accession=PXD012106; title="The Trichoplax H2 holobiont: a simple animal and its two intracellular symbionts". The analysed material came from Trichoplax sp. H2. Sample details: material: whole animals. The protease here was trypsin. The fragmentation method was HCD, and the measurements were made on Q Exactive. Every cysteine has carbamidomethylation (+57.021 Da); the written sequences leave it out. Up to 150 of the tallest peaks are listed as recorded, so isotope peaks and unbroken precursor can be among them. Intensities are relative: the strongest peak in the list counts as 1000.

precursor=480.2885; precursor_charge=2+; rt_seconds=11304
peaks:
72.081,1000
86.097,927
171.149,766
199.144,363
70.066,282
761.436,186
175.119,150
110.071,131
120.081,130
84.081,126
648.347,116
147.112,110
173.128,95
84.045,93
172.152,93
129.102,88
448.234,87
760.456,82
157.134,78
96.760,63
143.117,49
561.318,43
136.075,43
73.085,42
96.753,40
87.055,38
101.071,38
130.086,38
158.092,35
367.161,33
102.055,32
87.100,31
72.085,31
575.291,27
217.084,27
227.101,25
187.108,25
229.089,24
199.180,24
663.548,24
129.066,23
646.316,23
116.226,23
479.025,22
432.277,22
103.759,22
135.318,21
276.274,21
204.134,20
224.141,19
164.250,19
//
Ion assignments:
imm V: 72.081
imm V iso1: 73.085
imm L/I: 86.097
imm L/I iso1: 87.100
y1-NH3: 158.092
a2: 171.149
a2 iso1: 172.152
y1: 175.119
b2: 199.144
y3: 448.234
y4: 561.318
y5: 648.347
y6: 761.436
Peptide: VVLSLICR
Reliability: almost certain, 99%
Modified residues: only the fixed ones
Elemental formula: C42H78N12O11S
Intensity explained: 65%
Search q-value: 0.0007
Residues whose order the peaks leave open: I6-C7